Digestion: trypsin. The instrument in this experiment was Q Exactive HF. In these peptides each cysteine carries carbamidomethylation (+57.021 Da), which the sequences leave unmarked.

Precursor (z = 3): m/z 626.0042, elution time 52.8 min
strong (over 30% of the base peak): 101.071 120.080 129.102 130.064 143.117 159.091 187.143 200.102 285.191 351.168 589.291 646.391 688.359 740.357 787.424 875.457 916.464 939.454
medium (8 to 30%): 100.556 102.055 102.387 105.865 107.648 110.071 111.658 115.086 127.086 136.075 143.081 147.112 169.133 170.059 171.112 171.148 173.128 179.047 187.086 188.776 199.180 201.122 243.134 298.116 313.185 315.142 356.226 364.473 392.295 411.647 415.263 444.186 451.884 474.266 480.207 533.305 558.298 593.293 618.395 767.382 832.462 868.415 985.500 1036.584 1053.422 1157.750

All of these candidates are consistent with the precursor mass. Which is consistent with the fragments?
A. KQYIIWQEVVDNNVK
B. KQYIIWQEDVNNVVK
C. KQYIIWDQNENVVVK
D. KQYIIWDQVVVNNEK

Choose A, KQYIIWQEVVDNNVK. Matched b and y ions stand at 9 for A, 7 for B, 5 for C and 4 for D.

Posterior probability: 99%
Ion assignments: {"159.091": "imm. W", "688.359": "y6+", "646.391": "b5+", "129.102": "y1-H2O+", "787.424": "y7+", "589.291": "y5+", "101.071": "imm. Q", "916.464": "y8+", "120.080": "b2-H2O++", "832.462": "b6+", "474.266": "y4+", "136.075": "imm. Y", "533.305": "b4+", "147.112": "y1+", "102.055": "imm. E", "618.395": "a5+", "444.186": "internal-WQE"}